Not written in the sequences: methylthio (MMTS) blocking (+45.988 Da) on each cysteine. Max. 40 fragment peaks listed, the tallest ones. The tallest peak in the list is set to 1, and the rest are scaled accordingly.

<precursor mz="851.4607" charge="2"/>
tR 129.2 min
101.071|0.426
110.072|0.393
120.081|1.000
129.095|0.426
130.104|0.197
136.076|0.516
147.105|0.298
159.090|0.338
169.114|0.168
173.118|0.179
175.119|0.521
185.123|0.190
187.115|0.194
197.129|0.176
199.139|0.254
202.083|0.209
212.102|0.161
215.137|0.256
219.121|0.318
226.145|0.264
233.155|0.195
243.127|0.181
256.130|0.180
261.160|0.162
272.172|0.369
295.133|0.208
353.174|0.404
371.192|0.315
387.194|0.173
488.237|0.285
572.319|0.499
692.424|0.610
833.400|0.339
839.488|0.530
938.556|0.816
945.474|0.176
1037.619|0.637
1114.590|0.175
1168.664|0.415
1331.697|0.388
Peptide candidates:
1. EIQYMVVFPAVIHR (low, 50%)
2. ELQYMVVFPAVIHR (low, 50%)
Precursor neutral mass: 1700.907 Da
Fragment matches under the best match: 101.071 is Imm-Q, 110.072 is Imm-H, 120.081 is Imm-F, 136.076 is Imm-Y, 175.119 is y1, 215.137 is a2, 371.192 is b3, 692.424 is y6, 839.488 is y7, 938.556 is y8, 1037.619 is y9, 1168.664 is y10

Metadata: organism=Gallus gallus. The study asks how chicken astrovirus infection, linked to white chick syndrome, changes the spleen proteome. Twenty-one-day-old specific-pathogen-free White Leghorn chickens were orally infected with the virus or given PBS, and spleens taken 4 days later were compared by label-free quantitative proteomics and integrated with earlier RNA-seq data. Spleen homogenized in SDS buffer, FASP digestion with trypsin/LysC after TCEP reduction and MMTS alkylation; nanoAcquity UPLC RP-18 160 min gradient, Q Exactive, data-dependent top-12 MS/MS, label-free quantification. The sample: strain: specific-pathogen-free White Leghorn; material: spleen; time: 4 days post-infection. Enzymatic digestion was performed using trypsin. These spectra were measured on Q Exactive.